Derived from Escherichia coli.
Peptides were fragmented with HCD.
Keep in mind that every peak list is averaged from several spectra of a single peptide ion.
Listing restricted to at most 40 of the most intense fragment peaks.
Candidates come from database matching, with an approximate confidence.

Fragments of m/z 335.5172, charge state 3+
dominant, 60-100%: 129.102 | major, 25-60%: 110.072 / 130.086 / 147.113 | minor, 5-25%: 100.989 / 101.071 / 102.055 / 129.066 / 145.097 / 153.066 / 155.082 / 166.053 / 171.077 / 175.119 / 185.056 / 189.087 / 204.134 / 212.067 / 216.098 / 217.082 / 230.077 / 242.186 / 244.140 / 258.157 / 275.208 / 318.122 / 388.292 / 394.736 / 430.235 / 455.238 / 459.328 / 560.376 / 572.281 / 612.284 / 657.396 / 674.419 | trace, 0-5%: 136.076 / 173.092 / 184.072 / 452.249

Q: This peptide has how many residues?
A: The peptide has 9 residues.

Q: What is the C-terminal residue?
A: Lysine, written K.

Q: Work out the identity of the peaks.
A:
129.102	y(1)-H2O+
130.086	y(1)-NH3+
147.113	y(1)+
189.087	a(2)+
217.082	b(2)+
275.208	y(2)+
388.292	y(3)+
394.736	y(7)++
452.249	y(8)++
459.328	y(4)+
560.376	y(5)+
657.396	y(6)-NH3+
674.419	y(6)+

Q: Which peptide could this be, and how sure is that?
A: TDNNTALKK
Assignment confidence: 0.99

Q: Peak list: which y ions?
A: y1, y2, y3, y4, y5, y6, y7 and y8.

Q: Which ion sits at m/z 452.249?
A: m/z: 452.249 | Ion: y(8)++ | Description: the last 8 residues (DNNTALKK), charge 2+

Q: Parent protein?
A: Ferric uptake regulation protein (fur, P0A9A9), residues 2 to 10.